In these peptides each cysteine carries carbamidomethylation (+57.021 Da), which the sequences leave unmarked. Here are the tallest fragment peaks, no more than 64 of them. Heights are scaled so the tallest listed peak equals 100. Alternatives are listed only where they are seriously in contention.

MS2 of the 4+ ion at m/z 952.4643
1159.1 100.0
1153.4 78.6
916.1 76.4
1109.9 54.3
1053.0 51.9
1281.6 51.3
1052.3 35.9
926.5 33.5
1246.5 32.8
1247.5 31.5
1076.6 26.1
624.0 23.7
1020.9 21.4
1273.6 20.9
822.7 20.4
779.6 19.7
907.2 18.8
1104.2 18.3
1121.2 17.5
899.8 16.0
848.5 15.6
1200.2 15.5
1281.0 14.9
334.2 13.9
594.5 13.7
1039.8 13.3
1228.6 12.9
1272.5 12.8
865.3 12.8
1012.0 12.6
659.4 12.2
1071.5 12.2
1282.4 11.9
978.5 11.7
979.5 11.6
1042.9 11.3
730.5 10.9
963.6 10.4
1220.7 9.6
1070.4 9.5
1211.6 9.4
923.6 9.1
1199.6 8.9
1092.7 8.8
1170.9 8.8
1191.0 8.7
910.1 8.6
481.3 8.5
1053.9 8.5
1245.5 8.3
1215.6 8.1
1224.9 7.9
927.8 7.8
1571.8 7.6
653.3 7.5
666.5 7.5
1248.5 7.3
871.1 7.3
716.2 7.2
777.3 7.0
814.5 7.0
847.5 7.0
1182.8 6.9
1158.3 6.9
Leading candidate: VVKPATMSNNAETQVNQNITVTGYPGDKPVATM(ox)WE 90%
Mods: oxidation on M33
Chemical formula: C164H260N44O56S2
Calculated mass: 3805.8291 Da
Bond coverage: 12 of 34
Source protein: Glutamyl endopeptidase (sspA, P0C1U8)
Location: 179-213
Precursor neutral mass: 3805.828 Da
Order not fixed by the main ion series: V1-S8, N9-Q17, N18-I19, V21-T22, P25-G26, D27-V30, A31-T32
Peak labels: 334.2 [y2], 481.3 [y3], 653.3 [y5], 1092.7 [y9], 1246.5 [y11], 624.0 [y11 2+], 814.5 [b8], 907.2 [b17 2+], 1020.9 [b19 2+], 1071.5 [b20 2+], 1170.9 [b22 2+], 1199.6 [b23 2+], 1281.6 [b24 2+], 1052.3 [b30 3+], 1220.7 [b34 3+], 1228.6 [y11-H2O], 1109.9 [b32 3+ or y20-H2O 2+], 1247.5 [y11 13C]

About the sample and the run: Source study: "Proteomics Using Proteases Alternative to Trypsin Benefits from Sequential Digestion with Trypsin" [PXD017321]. The sample comes from Schizosaccharomyces pombe OY26. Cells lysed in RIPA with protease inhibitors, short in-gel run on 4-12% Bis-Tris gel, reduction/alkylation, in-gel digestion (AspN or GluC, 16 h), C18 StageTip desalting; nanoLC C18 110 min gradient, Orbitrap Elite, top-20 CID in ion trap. The sample: strain: oy26; material: whole cell lysate; extract: in-gel digest with GluC. For digestion, Glu-C was used. The mass spectrometer used was LTQ Orbitrap Elite, with CID as the fragmentation method. MS2 resolution: low (0.5 m/z tolerance).